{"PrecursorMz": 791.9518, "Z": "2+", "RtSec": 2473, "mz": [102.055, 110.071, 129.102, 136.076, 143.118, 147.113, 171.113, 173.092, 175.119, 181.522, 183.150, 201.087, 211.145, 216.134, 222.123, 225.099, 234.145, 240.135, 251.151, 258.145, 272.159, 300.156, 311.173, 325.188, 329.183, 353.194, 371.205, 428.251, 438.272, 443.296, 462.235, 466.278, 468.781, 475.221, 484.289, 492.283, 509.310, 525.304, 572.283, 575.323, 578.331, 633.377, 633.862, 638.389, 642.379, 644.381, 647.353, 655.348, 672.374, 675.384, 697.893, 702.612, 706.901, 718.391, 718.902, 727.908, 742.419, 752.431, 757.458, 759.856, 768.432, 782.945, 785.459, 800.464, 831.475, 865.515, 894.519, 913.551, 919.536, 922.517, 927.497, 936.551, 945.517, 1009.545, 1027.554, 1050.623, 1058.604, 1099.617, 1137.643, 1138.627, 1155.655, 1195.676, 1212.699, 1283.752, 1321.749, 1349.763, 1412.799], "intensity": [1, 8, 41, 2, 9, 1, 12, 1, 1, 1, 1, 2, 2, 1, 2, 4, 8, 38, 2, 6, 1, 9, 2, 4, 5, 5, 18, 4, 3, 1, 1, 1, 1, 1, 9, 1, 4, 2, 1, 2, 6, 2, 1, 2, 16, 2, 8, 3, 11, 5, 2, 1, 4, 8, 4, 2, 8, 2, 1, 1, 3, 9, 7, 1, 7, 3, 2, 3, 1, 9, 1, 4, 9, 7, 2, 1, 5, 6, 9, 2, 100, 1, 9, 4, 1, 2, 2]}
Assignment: VAEKPLNLAYIHSK
Certainty: near certain
Close rivals: none found
Share of listed intensity explained: 89% | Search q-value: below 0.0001 | Protein: Outer envelope pore protein 24, chloroplastic (OEP24, O49929) | Species: Pisum sativum | Precursor neutral mass: 1581.889 Da
Fragment matches: 102.055 E immonium, 110.071 H immonium, 129.102 y1-H2O, 136.076 Y immonium, 143.118 a2, 147.113 y1, 171.113 b2, 173.092 AE-CO internal, 183.150 PL-CO internal, 201.087 AE internal, 211.145 PL internal, 216.134 y2-H2O, 225.099 HS internal, 234.145 y2, 240.135 EK-H2O internal, 251.151 IH internal, 258.145 EK internal, 272.159 a3, 300.156 b3, 311.173 AEK-H2O internal, 325.188 PLN internal, 329.183 AEK internal, 353.194 y3-H2O, 371.205 y3, 428.251 b4, 438.272 PLNL internal, 462.235 NLAY internal, 466.278 y4-H2O, 468.781 b9++, 484.289 y4, 509.310 PLNLA internal, 525.304 b5, 578.331 y10++, 633.377 y11-H2O++, 633.862 y11-NH3++, 638.389 b6, 642.379 y11++, 647.353 y5, 672.374 PLNLAY internal, 675.384 b12++, 697.893 y12-H2O++, 706.901 y12++, 718.391 y6, 718.902 b13++, 742.419 y13++, 752.431 b7, 782.945 parent-H2O++, 831.475 y7, 865.515 b8, 936.551 b9, 945.517 y8, 1058.604 y9, 1099.617 b10, 1137.643 y10-H2O, 1138.627 y10-NH3, 1155.655 y10, 1195.676 b11-NH3, 1212.699 b11, 1283.752 y11, 1349.763 b12, 1412.799 y12

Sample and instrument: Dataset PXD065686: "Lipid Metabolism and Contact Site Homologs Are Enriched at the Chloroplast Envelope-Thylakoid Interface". Organism: Lathyrus oleraceus. The sample: material: chloroplast membrane fraction; extract: sucrose gradient membrane fraction, in-gel tryptic digest. Enzyme: trypsin. Acquisition instrument: Orbitrap Eclipse.